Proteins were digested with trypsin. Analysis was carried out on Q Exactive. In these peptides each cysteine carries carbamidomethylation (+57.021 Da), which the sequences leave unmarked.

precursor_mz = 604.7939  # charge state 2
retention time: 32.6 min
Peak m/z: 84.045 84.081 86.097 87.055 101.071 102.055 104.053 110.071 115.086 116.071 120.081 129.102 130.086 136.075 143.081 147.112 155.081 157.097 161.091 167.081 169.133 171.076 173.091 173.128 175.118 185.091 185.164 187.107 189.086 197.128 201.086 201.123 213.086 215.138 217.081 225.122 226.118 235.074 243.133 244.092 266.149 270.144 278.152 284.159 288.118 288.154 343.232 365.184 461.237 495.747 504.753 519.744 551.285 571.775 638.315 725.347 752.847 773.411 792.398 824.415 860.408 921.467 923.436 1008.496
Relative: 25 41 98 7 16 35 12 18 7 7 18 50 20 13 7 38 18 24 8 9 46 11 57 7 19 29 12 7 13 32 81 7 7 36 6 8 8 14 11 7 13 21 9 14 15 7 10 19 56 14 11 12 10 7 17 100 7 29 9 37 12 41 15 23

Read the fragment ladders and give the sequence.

A precursor at m/z 604.7939 with charge 2+ means a neutral mass of 1207.573 Da.

For the y series, read from the C-terminus and start from water plus a proton (19.018):
y1 147.112: +128.094 = K
y2 278.152: +131.040 = M
y3 365.184: +87.032 = S
y5 551.285: +186.101 = a gap that could be S + V
y6 638.315: +87.030 = S
y7 725.347: +87.032 = S
y8 824.415: +99.068 = V
y9 921.467: +97.052 = P
y10 1008.496: +87.029 = S
From: last y ion; to: whole peptide (MH+); difference: 200.08 = a gap that could be A + E

b series from the N-terminal end, starting value H+ (1.007):
b2 201.086: +200.079 = a gap that could be A + E
b3 288.118: +87.032 = S

So far the sequence reads <gap 200.079>SPVSS<gap 186.101>SMK, with masses in place of the unread parts.

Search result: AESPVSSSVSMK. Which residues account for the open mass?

- AE: calculated 200.080, observed 200.079
- SV: calculated 186.100, observed 186.101
Peptide mass: 1207.575 Da (calculated).

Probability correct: 99%
Assigned peaks: {"imm E-H2O": 84.045, "imm K-NH3": 84.081, "imm E": 102.055, "imm M": 104.053, "y1-H2O": 129.102, "y1-NH3": 130.086, "y1": 147.112, "a2": 173.091, "b2": 201.086, "int(SPV-H2O)": 266.149, "y2": 278.152, "int(SPV)": 284.159, "b3": 288.118, "y3": 365.184, "y9^2+": 461.237, "y10-H2O^2+": 495.747, "y10^2+": 504.753, "y5": 551.285, "y6": 638.315, "y7": 725.347, "y8": 824.415, "y9": 921.467, "y10": 1008.496}